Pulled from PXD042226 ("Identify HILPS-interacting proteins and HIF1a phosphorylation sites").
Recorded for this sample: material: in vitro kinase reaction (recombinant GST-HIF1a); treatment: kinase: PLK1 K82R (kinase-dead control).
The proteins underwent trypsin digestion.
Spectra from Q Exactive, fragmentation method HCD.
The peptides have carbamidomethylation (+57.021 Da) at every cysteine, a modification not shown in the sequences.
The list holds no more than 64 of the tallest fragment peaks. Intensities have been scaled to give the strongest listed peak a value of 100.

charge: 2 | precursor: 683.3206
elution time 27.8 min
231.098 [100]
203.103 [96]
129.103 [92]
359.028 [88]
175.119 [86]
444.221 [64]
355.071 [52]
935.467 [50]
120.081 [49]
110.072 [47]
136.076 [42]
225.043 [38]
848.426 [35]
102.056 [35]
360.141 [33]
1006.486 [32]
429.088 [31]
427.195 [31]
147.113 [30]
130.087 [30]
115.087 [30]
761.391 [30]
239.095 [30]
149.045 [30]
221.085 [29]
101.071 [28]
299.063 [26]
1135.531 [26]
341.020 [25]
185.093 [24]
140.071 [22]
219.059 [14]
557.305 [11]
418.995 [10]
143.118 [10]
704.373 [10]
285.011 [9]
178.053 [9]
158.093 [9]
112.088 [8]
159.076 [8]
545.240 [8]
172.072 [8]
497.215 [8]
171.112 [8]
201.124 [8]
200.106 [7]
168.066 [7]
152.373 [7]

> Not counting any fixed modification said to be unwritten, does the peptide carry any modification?
None.

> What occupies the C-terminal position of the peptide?
Arginine, symbol R.

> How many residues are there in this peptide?
Its length is 13 residues.

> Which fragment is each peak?
102.06: immonium E
112.09: immonium R-NH3
120.08: immonium F
158.09: y1-NH3
159.08: int(AS)
175.12: y1
203.10: a2
231.10: b2
360.14: b3
427.20: y4-NH3
444.22: y4
557.31: y5
704.37: y6
761.39: y7
848.43: y8
935.47: y9
1006.49: y10
1135.53: y11

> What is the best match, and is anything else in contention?
TEEASSGFLPGDR - confident, 99%

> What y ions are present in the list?
y1, y4, y5, y6, y7, y8, y9, y10 and y11.

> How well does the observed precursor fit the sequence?
The calculated m/z comes out at 683.3177, for an error of +4.3 ppm.